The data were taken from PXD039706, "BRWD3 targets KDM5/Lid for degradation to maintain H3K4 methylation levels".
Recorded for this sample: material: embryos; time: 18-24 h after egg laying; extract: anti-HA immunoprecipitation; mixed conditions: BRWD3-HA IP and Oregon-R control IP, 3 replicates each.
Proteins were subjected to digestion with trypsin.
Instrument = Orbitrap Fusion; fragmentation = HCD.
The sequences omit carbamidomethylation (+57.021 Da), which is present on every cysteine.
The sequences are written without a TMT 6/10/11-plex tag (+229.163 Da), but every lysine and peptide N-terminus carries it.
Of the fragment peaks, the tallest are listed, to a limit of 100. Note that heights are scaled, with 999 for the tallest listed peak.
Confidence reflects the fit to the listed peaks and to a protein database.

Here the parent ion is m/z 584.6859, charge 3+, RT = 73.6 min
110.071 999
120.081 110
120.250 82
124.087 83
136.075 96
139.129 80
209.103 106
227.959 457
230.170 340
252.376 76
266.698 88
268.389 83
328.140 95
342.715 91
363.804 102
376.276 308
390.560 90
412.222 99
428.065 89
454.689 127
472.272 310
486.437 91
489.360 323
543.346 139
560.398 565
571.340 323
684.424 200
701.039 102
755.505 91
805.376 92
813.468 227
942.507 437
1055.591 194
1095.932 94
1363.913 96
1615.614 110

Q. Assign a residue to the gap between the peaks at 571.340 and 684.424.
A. The residue mass of leucine or isoleucine (L/I) is 113.084, which matches the gap of 113.084.

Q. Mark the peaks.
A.
376.276: y1
489.360: y2
560.398: y3
472.272: b3
571.340: b4
684.424: b5
813.468: b6
942.507: b7
1055.591: b8
543.346: a4
209.103: HA internal
110.071: imm. H
230.170: tag ion

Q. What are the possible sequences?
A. GANVLEELHAIK, very high

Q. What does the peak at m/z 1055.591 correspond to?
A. m/z 1055.591 is b8: the first 8 residues (GANVLEEL), charge 1+.

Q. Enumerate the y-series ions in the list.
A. y1, y2 and y3.

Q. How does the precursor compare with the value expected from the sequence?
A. Calculation gives m/z 584.6855, hence an error of +0.7 ppm.